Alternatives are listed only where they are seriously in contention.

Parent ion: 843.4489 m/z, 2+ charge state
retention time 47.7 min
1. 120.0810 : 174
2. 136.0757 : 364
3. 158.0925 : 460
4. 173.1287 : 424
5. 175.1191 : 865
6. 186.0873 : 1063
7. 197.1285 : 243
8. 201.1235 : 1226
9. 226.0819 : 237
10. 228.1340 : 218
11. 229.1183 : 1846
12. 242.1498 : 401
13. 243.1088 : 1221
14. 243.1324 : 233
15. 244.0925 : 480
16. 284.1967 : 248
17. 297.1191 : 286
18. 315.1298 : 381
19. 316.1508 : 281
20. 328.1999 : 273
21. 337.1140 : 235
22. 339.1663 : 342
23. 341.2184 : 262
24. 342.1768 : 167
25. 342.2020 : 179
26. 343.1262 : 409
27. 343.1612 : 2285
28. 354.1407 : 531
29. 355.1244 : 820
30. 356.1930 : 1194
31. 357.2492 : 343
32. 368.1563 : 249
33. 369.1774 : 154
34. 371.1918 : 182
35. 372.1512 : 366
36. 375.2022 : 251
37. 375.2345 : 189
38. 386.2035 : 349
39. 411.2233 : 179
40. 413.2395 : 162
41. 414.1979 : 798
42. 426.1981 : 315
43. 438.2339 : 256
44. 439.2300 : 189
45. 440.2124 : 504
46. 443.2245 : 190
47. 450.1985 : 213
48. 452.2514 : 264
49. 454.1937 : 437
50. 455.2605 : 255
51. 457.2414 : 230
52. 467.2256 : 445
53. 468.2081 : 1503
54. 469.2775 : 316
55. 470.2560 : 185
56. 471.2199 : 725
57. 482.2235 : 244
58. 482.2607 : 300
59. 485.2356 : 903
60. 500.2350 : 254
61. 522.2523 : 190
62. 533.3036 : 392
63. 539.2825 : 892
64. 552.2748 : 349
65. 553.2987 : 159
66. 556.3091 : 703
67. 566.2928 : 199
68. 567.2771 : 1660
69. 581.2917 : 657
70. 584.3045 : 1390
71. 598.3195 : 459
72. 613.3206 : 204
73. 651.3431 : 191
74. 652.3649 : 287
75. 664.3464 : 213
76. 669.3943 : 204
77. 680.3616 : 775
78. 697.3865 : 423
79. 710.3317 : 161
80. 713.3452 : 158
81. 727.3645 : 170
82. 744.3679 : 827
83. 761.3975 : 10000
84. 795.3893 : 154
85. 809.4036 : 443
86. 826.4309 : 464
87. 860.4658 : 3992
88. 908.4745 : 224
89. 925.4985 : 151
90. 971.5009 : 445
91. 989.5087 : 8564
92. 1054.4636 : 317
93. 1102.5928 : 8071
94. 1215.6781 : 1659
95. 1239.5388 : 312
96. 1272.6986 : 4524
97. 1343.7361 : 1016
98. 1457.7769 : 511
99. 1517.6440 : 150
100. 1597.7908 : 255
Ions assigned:
761.3975,y7+
989.5087,y9+
1102.5928,y10+
1272.6986,y12+
860.4658,y8+
343.1612,b3+
229.1183,b2+
567.2771,b6-NH3+
1215.6781,y11+
584.3045,b6+
201.1235,a2+
243.1088,internal NAG
356.1930,internal NAGL
186.0873,internal NA
1343.7361,y13+
175.1191,y1+
744.3679,y7-NH3+
414.1979,b4+
680.3616,b7-NH3+
471.2199,b5+
556.3091,a6+
1457.7769,y14+
244.0925,internal EN
826.4309,b8+
158.0925,y1-NH3+
971.5009,y9-H2O+
809.4036,b8-NH3+
454.1937,b5-NH3+
697.3865,b7+
242.1498,internal AGL
533.3036,y5+
315.1298,internal ENA
372.1512,internal ENAG
386.2035,a4+
297.1191,internal ENA-H2O
284.1967,internal GLI
197.1285,internal VP
226.0819,internal EN-H2O
243.1324,internal IE
908.4745,b9-NH3+
664.3464,y6+
669.3943,a7+
566.2928,b6-H2O+
443.2245,a5+
375.2345,y3+
342.2020,internal IEV
413.2395,internal GLIE
925.4985,b9+
Ranked matches:
- VENAGLIEVPMGTTVR (99%)
Calculated mass: 1684.8818 Da
Precursor mass error: +0.9 ppm
Share of listed intensity explained: 78%
Bond coverage: 12 of 15
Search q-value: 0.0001

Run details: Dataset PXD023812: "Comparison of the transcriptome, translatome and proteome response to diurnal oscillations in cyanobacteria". Species: Synechocystis sp. PCC 6803 substr. GT-I. Sample conditions: strain: PCC 6803 substrain GT-I; material: cells; medium: BG-11; setting: turbidostat photobioreactor, artificial day-night light regime, 7% CO2. For digestion, trypsin was used. The instrument in this experiment was Q Exactive HF; ions were fragmented by HCD.